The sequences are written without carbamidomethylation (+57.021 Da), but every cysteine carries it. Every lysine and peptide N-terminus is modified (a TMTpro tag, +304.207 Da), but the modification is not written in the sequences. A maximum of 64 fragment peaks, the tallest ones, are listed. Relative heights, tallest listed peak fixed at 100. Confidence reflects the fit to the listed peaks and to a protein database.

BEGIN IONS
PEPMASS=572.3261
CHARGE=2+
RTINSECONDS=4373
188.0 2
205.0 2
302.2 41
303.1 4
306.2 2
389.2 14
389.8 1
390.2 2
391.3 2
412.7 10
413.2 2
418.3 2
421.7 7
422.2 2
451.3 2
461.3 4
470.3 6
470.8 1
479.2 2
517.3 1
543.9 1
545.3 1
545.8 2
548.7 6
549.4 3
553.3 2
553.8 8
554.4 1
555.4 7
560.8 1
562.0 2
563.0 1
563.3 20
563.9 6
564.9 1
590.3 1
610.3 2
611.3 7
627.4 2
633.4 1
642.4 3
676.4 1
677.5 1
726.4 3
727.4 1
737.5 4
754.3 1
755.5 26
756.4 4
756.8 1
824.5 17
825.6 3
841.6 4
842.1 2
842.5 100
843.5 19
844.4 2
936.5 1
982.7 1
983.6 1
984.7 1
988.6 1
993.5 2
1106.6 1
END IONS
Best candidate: IHSLSPW [99%]
Modifications: only the fixed ones; Molecular formula: C48[13C]7H83N11[15N]2O13; Precursor error: -2.8 ppm; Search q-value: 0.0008; Residues the ladder does not order: none
Peak assignments: y1 (205.0) | y2 (302.2) | y3 (389.2) | b5-H2O^2 (412.7) | b1 (418.3) | b5^2 (421.7) | b6^2 (470.3) | b2 (555.4) | p-H2O^2 (563.3) | b3 (642.4) | y6 (726.4) | y6 M+1 (727.4) | b4-H2O (737.5) | b4 (755.5) | b4 M+1 (756.4) | b5-H2O (824.5) | b5-H2O M+1 (825.6) | b5 (842.5) | b5 M+1 (843.5)

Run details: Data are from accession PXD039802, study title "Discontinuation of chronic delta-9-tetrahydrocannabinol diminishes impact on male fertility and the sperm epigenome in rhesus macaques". In terms of species, the sample is from Macaca mulatta. Experimental condition: run type: fraction series; material: seminal fluid; mixed conditions: pre-THC, moderate THC, heavy THC and post-discontinuation samples plus pooled reference. Protease for the digest: trypsin. Instrument of acquisition: Orbitrap Fusion. The fragment scans are low resolution (about ±0.5 m/z).